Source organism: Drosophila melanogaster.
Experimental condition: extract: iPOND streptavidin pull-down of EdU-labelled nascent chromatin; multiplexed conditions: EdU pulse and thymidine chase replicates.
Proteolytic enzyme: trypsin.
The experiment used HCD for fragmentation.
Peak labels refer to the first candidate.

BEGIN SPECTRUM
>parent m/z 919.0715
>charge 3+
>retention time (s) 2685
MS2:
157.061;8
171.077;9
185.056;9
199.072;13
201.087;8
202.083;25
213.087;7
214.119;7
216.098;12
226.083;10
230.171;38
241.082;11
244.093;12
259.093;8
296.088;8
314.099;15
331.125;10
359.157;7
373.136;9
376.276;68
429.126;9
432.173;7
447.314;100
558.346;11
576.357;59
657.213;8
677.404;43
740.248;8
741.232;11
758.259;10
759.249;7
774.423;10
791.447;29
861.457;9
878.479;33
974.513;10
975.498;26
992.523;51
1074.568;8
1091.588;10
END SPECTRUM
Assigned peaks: y1 +K[TMT6plex] = 376.28 | y2 +A = 447.31 | y3 +E = 576.36 | y4 +T = 677.40 | y5 +N = 791.45 | y6 +S = 878.48 | y7 +N = 992.52 | y8 +V = 1091.59 | y3-H2O = 558.35 | y5-NH3 = 774.42 | y6-NH3 = 861.46 | y7-H2O = 974.51 | y7-NH3 = 975.50 | y8-NH3 = 1074.57 | b2-H2O = 199.07 | b3-H2O = 314.10 | b4-H2O = 429.13 | b6-H2O = 657.21 | b7-H2O = 758.26 | b7-NH3 = 759.25 | int EA = 201.09 | int SN = 202.08 | int VN = 214.12 | int NT = 216.10 | int NE-H2O = 226.08 | int EE-H2O = 241.08 | int NE = 244.09 | int EE = 259.09 | int SNE = 331.13 | int TQE = 359.16 | int NEE = 373.14 | int ETSN = 432.17 | whole tag = 230.17
Sequence: ESDDNNTQETSNEEAVNSNTEAK[TMT6plex], probable
Modified residues: a TMT 6/10/11-plex tag on K23; Molecular formula: C104[13C]4H172N31[15N]O52; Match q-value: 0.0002; Source protein: LD38910p (Dmel\CG8441, Q7K1V1); Precursor neutral mass: 2754.193 Da; Residues whose order the peaks leave open: E1-A15